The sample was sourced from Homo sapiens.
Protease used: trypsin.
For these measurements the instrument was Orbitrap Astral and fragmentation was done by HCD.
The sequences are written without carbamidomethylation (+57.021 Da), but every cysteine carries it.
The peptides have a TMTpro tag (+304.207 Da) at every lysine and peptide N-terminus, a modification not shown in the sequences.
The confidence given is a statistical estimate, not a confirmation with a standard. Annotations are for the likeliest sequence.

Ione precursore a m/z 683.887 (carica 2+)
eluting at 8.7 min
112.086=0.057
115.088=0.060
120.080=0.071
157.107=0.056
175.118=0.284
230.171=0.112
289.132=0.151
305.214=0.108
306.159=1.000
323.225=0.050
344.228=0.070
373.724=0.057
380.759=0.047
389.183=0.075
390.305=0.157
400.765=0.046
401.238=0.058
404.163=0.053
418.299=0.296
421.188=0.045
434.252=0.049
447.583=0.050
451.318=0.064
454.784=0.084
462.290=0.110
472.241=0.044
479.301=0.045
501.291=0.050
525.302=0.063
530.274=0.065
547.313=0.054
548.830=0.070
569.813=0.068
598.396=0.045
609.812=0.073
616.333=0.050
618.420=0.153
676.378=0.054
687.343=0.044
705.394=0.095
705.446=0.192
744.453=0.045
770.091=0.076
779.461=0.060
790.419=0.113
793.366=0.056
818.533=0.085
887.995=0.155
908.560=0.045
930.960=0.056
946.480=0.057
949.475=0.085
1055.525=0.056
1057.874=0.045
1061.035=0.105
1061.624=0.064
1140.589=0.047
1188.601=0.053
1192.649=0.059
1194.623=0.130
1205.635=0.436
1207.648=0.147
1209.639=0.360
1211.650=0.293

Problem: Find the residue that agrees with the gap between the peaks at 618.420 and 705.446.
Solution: Spacing 87.026 -> serine (S), residue mass 87.032.

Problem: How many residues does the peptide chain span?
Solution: Residue count: 9.

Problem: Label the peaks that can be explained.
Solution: 175.118 [y1 +R] | 306.159 [y2 +M] | 421.188 [y3 +D] | 949.475 [y8] | 418.299 [b1 +I] | 618.420 [b3 +LS] | 705.446 [b4 +S] | 818.533 [b5 +I] | 1061.624 [b7 +QD] | 1192.649 [b8 +M] | 157.107 [y1-H2O] | 289.132 [y2-NH3] | 404.163 [y3-NH3] | 390.305 [a1] | 401.238 [int. LSSI] | 112.086 [immonium R-NH3] | 305.214 [tag ion]

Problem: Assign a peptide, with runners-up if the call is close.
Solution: ILSSIQDMR [confident, 99%]

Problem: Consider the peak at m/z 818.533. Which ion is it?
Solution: m/z 818.533: b5, the first 5 residues (ILSSI), charge 1+.

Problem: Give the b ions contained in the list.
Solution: b1, b3, b4, b5, b7 and b8.